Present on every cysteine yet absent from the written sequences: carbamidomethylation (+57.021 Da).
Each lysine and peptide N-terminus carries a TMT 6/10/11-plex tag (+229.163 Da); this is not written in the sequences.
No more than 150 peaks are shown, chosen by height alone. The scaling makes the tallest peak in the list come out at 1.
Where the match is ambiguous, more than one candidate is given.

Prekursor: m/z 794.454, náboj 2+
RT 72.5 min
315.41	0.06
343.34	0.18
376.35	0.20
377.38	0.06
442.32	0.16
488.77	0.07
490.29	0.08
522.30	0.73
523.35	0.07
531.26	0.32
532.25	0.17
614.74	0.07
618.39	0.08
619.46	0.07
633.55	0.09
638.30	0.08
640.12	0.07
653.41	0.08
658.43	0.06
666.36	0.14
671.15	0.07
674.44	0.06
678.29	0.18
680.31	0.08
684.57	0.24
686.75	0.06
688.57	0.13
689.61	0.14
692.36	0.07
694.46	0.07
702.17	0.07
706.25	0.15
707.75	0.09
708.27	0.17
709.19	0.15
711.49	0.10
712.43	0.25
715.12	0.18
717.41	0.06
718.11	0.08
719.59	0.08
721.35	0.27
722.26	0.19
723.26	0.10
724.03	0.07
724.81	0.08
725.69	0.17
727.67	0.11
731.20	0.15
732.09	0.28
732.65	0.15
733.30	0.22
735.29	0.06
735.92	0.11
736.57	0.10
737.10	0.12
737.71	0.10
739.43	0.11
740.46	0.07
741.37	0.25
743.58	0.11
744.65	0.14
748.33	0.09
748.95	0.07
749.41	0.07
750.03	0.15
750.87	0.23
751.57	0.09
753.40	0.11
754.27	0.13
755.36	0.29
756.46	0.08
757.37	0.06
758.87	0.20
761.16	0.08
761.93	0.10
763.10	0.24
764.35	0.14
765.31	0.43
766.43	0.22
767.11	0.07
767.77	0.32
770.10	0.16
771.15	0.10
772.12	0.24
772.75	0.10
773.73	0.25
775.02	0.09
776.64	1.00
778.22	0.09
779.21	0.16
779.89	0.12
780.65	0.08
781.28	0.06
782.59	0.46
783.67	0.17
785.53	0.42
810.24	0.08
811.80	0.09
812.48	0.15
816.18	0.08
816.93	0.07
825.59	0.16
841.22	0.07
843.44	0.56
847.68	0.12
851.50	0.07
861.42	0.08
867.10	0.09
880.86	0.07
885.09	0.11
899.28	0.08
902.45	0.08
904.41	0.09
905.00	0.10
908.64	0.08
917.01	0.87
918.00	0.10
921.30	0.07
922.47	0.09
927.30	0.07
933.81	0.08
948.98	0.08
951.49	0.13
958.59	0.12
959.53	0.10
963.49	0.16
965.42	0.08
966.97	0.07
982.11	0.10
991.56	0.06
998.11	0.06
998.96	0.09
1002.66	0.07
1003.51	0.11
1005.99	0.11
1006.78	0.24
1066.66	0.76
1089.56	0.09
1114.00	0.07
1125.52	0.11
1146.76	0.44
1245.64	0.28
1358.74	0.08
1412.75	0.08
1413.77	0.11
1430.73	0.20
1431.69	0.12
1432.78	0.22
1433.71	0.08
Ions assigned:
a1 315.41
b1 343.34
b2 442.32
y4 522.30
y4 isotope 523.35
b5-H2O 666.36
b5 684.57
b6 741.37
prec-H2O^2 785.53
y7 847.68
y8 904.41
b8 951.49
b9 1066.66
y10 1089.56
y11 1146.76
y12 1245.64
b12 1413.77
Peptide matches:
#1 LVGGQGPIDSFLR	secure, 99%
Modified residues: only the fixed ones | Formula: C69[13C]4H119N18[15N]O20 | Calculated mass: 1586.8983 Da | Protein match: Chromatin assembly factor 1 subunit A (Chaf1a, Q9QWF0) | Protein positions: 86-98 | Species: Mus musculus | Neutral mass: 1586.893 Da | Order not shown by the fragments: G4-Q5, P7-I8, S10-L12

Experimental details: The analysed material came from Mus musculus. Sample details: strain: embryonic stem cells; material: cells; extract: CAPTURE2.0 biotin pull-down (biotinylated dCas9 with MIR-targeting sgRNAs). Enzyme used for proteolysis: trypsin. Instrument: Orbitrap Eclipse (fragmentation by CID). Expect fragment mass errors of up to 0.5 m/z.